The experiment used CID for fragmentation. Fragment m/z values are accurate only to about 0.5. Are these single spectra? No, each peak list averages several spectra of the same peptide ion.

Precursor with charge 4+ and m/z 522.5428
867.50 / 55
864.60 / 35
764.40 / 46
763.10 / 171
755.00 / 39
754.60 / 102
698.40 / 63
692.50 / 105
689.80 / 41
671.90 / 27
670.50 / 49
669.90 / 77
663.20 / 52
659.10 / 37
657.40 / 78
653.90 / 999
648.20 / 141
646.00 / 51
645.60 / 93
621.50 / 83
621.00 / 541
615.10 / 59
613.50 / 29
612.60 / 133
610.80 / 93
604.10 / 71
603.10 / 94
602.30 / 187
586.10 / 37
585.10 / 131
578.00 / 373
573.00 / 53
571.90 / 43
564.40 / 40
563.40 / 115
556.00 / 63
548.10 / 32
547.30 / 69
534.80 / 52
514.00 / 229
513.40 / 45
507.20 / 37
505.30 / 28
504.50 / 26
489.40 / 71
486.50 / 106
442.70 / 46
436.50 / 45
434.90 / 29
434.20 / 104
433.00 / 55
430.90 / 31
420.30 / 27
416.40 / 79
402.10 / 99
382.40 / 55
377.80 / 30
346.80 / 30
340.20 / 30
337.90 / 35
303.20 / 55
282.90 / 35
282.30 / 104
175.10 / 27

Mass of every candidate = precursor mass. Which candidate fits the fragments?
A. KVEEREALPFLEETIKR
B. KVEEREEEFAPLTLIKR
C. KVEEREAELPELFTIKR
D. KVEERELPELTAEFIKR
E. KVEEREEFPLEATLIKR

Chosen: D (KVEERELPELTAEFIKR). Tally of matched b and y ions: 11 for A, 10 for B, 9 for C, 25 for D and 12 for E.

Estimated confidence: high
What each peak is: 175.10: y1; 282.30: y4++; 303.20: y2; 402.10: y10+++; 416.40: y3; 489.40: y8++; 556.00: b9++; 563.40: y4; 564.40: y4 isotope; 578.00: y14+++; 602.30: y10++; 612.60: b10++; 621.00: y15+++; 653.90: y16+++ or b11-H2O++; 659.10: y11++; 692.50: y5; 763.10: b13++; 864.60: y7; 867.50: b7-NH3